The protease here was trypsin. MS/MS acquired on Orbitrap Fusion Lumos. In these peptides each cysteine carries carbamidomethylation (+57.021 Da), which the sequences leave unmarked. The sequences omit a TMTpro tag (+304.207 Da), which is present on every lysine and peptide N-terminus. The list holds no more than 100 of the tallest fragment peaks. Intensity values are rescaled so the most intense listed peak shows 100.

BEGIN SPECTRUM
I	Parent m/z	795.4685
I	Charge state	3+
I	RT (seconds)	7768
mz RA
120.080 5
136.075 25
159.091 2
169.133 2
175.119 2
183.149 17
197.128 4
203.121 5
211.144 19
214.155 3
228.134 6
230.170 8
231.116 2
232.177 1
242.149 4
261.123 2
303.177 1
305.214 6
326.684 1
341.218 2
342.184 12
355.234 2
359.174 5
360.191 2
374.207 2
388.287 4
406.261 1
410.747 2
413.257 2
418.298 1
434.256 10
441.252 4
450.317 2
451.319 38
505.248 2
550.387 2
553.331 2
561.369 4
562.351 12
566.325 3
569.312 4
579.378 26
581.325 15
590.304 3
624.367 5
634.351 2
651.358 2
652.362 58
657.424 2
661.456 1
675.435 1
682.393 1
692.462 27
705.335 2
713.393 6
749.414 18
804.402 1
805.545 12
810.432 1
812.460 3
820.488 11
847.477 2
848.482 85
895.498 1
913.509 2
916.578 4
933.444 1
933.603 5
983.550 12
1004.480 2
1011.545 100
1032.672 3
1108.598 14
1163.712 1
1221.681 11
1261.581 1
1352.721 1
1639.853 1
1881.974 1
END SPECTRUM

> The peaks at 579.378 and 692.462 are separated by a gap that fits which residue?
Gap: 113.084 | Match: leucine or isoleucine (L/I) | Residue mass: 113.084

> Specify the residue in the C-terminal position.
K, that is, lysine.

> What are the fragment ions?
451.319 [y1 +K], 579.378 [y2 +Q], 692.462 [y3 +L], 805.545 [y4 +L], 933.603 [y5 +Q], 1032.672 [y6 +V], 1163.712 [y7 +M], 434.256 [b1 +E], 581.325 [b2 +F], 652.362 [b3 +A], 749.414 [b4 +P], 848.482 [b5 +V], 1011.545 [b6 +Y], 1108.598 [b7 +P], 1221.681 [b8 +I], 1352.721 [b9 +M], 561.369 [y2-H2O], 562.351 [y2-NH3], 675.435 [y3-NH3], 916.578 [y5-NH3], 634.351 [b3-H2O], 406.261 [a1], 553.331 [a2], 624.367 [a3], 820.488 [a5], 983.550 [a6], 169.133 [int. PV-CO], 183.149 [int. PI-CO], 197.128 [int. PV], 203.121 [int. MV-CO], 211.144 [int. PI], 214.155 [int. QL-CO], 228.134 [int. VQ], 231.116 [int. MV], 242.149 [int. QL], 261.123 [int. YP], 341.218 [int. VQL], 342.184 [int. PIM], 355.234 [int. QLL], 359.174 [int. MVQ], 360.191 [int. PVY], 374.207 [int. YPI], 441.252 [int. PIMV], 505.248 [int. YPIM], 569.312 [int. PIMVQ], 682.393 [int. PIMVQL], 120.080 [immonium F], 136.075 [immonium Y], 305.214 [tag ion]

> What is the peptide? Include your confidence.
EFAPVYPIMVQLLQK (99%)

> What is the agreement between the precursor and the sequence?
The theoretical m/z is 795.4684, which gives an error of +0.1 ppm.

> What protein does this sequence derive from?
Conserved oligomeric Golgi complex subunit 5 (Cog5, Q8C0L8), residues 809 to 823.

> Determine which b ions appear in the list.
b1, b2, b3, b4, b5, b6, b7, b8 and b9.